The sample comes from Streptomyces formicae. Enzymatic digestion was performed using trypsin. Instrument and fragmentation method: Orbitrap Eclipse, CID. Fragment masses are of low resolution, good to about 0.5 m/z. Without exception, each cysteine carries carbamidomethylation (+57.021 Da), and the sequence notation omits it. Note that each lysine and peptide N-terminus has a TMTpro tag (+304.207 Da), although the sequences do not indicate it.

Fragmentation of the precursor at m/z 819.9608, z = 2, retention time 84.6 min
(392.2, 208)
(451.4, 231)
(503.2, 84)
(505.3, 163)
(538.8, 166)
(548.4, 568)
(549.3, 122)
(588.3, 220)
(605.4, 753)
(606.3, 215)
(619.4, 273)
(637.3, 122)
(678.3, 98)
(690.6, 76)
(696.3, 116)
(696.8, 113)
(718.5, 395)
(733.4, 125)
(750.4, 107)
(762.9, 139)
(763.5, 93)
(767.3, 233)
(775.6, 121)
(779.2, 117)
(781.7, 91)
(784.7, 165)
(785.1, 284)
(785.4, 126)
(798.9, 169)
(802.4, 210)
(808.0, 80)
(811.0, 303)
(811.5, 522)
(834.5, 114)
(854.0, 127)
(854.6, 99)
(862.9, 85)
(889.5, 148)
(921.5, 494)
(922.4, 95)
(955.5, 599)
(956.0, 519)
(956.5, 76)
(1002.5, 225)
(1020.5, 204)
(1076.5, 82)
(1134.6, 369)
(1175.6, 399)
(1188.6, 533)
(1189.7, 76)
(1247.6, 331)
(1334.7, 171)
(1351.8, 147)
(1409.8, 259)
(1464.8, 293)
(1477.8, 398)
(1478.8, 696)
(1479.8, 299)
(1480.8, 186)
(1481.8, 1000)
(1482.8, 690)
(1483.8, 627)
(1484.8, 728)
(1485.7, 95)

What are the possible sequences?
SLNVGNLGEYLR
Confidence: 99%

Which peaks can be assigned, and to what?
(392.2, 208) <b1>
(451.4, 231) <y3>
(503.2, 84) <?>
(505.3, 163) <b2>
(538.8, 166) <?>
(548.4, 568) <?>
(549.3, 122) <?>
(588.3, 220) <?>
(605.4, 753) <?>
(606.3, 215) <?>
(619.4, 273) <b3>
(637.3, 122) <y5>
(678.3, 98) <?>
(690.6, 76) <a4>
(696.3, 116) <?>
(696.8, 113) <?>
(718.5, 395) <b4>
(733.4, 125) <y6-NH3>
(750.4, 107) <y6>
(762.9, 139) <?>
(763.5, 93) <?>
(767.3, 233) <?>
(775.6, 121) <b5>
(779.2, 117) <?>
(781.7, 91) <?>
(784.7, 165) <?>
(785.1, 284) <?>
(785.4, 126) <?>
(798.9, 169) <?>
(802.4, 210) <?>
(808.0, 80) <?>
(811.0, 303) <precursor-H2O^2>
(811.5, 522) <?>
(834.5, 114) <?>
(854.0, 127) <?>
(854.6, 99) <?>
(862.9, 85) <?>
(889.5, 148) <b6>
(921.5, 494) <y8>
(922.4, 95) <y8 isotope>
(955.5, 599) <?>
(956.0, 519) <?>
(956.5, 76) <?>
(1002.5, 225) <b7 or y9-H2O>
(1020.5, 204) <y9>
(1076.5, 82) <?>
(1134.6, 369) <y10>
(1175.6, 399) <?>
(1188.6, 533) <b9>
(1189.7, 76) <b9 isotope>
(1247.6, 331) <y11>
(1334.7, 171) <b10-NH3>
(1351.8, 147) <b10>
(1409.8, 259) <?>
(1464.8, 293) <b11>
(1477.8, 398) <?>
(1478.8, 696) <?>
(1479.8, 299) <?>
(1480.8, 186) <?>
(1481.8, 1000) <?>
(1482.8, 690) <?>
(1483.8, 627) <?>
(1484.8, 728) <?>
(1485.7, 95) <?>

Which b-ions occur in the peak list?
b1, b2, b3, b4, b5, b6, b9, b10 and b11.

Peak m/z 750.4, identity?
The ion at m/z 750.4 is y6, corresponding to the last 6 residues (LGEYLR), charge 1+.

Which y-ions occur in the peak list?
y3, y5, y6, y8, y9, y10 and y11.